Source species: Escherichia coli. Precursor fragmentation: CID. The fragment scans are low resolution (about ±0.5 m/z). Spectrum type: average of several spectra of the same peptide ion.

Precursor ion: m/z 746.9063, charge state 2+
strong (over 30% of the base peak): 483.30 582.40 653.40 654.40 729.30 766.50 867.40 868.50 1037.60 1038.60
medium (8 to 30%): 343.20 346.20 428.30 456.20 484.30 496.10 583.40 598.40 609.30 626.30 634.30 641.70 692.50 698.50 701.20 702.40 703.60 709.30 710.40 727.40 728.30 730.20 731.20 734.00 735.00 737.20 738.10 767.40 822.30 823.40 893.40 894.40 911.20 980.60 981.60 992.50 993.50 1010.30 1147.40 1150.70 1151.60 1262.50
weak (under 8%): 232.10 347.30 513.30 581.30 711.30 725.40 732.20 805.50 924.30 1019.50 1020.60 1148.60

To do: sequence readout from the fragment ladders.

With m/z 746.9063 and charge 2+, the precursor has a neutral mass of 1491.798 Da.

Reading from the C-terminal end, the y series starts at water plus a proton (19.018):
y2 232.10: +213.08 = a gap (could be G + R, or N + V, in either order)
y3 346.20: +114.10 = N
y4 483.30: +137.10 = H
y5 582.40: +99.10 = V
y6 653.40: +71.00 = A
y7 766.50: +113.10 = L/I
y8 867.40: +100.90 = T
y9 980.60: +113.20 = L/I
y10 1037.60: +57.00 = G
y11 1150.70: +113.10 = L/I
Taking the last y ion from MH+ leaves 342.11 = a gap (could be R + W, in either order)

Reading the b ions from the N-terminus, with a proton (1.007) as the start:
b(n) 343.20: +342.19 = a gap (could be R + W, in either order)
b(n) 456.20: +113.00 = L/I
b(n) 513.30: +57.10 = G
b(n) 626.30: +113.00 = L/I
b(n) 727.40: +101.10 = T

Together the steps give <gap 342.19>LGLTLAVHN<gap 213.08>, with each open stretch written as its mass. I and L are not distinguished.

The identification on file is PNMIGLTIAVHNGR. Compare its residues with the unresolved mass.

PNM weighs 342.136, for the gap of 342.19.
GR weighs 213.123, for the gap of 213.08.
Total: 1491.798 Da calculated, 1491.798 Da from the precursor.

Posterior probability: 99%
Labelled peaks: y2 = 232.10, b3 = 343.20, y3 = 346.20, a4 = 428.30, b4 = 456.20, y4 = 483.30, y4 M+1 = 484.30, b5 = 513.30, y5 = 582.40, y5 M+1 = 583.40, a6 = 598.40, b6-NH3 = 609.30, b6 = 626.30, y6 = 653.40, y6 M+1 = 654.40, y13^2+ = 698.50, b7 = 727.40, precursor-H2O^2+ = 738.10, y7 = 766.50, y7 M+1 = 767.40, y8 = 867.40, y8 M+1 = 868.50, y9 = 980.60, y9 M+1 = 981.60, b10-H2O = 992.50, b10-H2O M+1 = 993.50, y10-H2O = 1019.50, y10-NH3 = 1020.60, y10 = 1037.60, y10 M+1 = 1038.60, y11 = 1150.70, y11 M+1 = 1151.60